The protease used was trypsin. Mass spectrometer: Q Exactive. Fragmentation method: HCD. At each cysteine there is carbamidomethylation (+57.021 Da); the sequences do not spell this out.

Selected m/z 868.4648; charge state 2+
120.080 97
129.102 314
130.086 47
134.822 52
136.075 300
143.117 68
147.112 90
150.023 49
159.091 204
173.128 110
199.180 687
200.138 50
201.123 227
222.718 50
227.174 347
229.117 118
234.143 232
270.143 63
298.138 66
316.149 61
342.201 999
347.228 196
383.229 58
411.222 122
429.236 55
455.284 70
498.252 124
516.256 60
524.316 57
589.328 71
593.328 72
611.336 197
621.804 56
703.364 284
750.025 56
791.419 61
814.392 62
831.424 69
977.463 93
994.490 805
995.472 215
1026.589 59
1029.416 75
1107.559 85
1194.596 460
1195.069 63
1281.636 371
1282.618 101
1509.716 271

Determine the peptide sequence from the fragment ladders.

The neutral mass calculated from the precursor m/z 868.4648 and charge 2+ is 1734.915 Da.

Series: y; read from: C-terminus; start: water plus a proton (19.018):
y1 147.112: +128.094 = K
y2 234.143: +87.031 = S
y3 347.228: +113.085 = L/I
y5 589.328: +242.100 = a gap, perhaps N + Q
y6 703.364: +114.036 = N
y7 831.424: +128.060 = Q
y8 994.490: +163.066 = Y
y9 1107.559: +113.069 = L/I
y10 1194.596: +87.037 = S
y11 1281.636: +87.040 = S
The last y ion falls 454.29 short of MH+, which corresponds to a gap, not read here

From a start of one proton (1.007), the b ions read from the N-terminal end:
b2 227.174: +226.167 = a mass that would fit L/I + L/I
b3 342.201: +115.027 = D
b4 455.284: +113.083 = L/I

Partial sequence: <226.167>DLSSLYQN<242.100>LSK. L is written for L/I.

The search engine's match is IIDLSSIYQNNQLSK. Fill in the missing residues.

Gap 226.167 -> II (226.168)
Gap 242.100 -> NQ (242.102)
The peptide's calculated mass is 1734.915 Da.

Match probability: 99%
Marked peaks: {"y1": 147.112, "y2": 234.143, "y3": 347.228, "y5": 589.328, "y6": 703.364, "y7": 831.424, "y8": 994.490, "y9": 1107.559, "y10": 1194.596, "y11": 1281.636, "b2": 227.174, "b3": 342.201, "b4": 455.284, "y1-H2O": 129.102, "y1-NH3": 130.086, "y7-NH3": 814.392, "y8-NH3": 977.463, "b6-H2O": 611.336, "a2": 199.180, "internal LS-CO": 173.128, "internal LS": 201.123, "internal ID": 229.117, "internal DLS-H2O": 298.138, "internal DLS": 316.149, "Y immonium": 136.075}